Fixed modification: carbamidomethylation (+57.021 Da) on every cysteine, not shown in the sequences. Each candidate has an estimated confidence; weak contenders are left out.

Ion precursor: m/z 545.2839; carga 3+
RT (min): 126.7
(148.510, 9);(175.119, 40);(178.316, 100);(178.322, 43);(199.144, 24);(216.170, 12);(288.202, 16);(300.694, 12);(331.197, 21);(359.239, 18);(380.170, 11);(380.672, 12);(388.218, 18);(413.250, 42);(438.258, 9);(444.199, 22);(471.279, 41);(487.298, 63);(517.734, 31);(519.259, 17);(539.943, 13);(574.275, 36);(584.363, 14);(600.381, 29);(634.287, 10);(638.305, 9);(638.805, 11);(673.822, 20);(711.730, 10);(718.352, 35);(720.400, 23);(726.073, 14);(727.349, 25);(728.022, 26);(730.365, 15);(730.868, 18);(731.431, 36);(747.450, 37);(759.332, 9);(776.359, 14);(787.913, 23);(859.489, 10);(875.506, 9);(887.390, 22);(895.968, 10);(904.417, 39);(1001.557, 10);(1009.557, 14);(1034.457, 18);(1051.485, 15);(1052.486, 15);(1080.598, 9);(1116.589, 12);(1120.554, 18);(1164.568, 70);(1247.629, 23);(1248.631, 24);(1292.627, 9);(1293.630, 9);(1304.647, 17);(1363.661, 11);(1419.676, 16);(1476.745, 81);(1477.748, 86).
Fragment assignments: 175.119 -> y1 | 199.144 -> b2 | 216.170 -> c2 | 288.202 -> y2 | 300.694 -> y5(2+) | 331.197 -> c3 | 359.239 -> y3 | 388.218 -> c4 | 438.258 -> y7(2+) | 471.279 -> z4 | 487.298 -> y4 | 519.259 -> c5 | 584.363 -> z5 | 600.381 -> y5 | 634.287 -> c6 | 718.352 -> y13(2+) | 731.431 -> z6 | 747.450 -> y6 | 759.332 -> b8 | 776.359 -> c8 | 859.489 -> z7 | 875.506 -> y7 | 887.390 -> b9 | 904.417 -> c9 | 1001.557 -> z9 | 1034.457 -> b10 | 1051.485 -> c10 | 1052.486 -> c10 M+1 | 1116.589 -> z10 | 1164.568 -> c11 | 1247.629 -> z11 | 1248.631 -> z11+H | 1292.627 -> c12 | 1293.630 -> c12 M+1 | 1304.647 -> z12 | 1363.661 -> c13 | 1419.676 -> z13 | 1476.745 -> c14 | 1477.748 -> c14 M+1
Proposed peptide: VVDGMDAAQFIQAIR, probability 75%; VVDGMDAAQFIQALR, probability 25%
Measured neutral mass: 1632.830 Da

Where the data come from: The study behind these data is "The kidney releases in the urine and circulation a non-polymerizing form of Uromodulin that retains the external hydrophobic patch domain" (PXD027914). Recorded for this sample: organism: Homo sapiens; method: Orbitrap Fusion Lumos, trypsin digest, EThcD. Digestion enzyme: trypsin. Fragmentation was carried out by EThcD.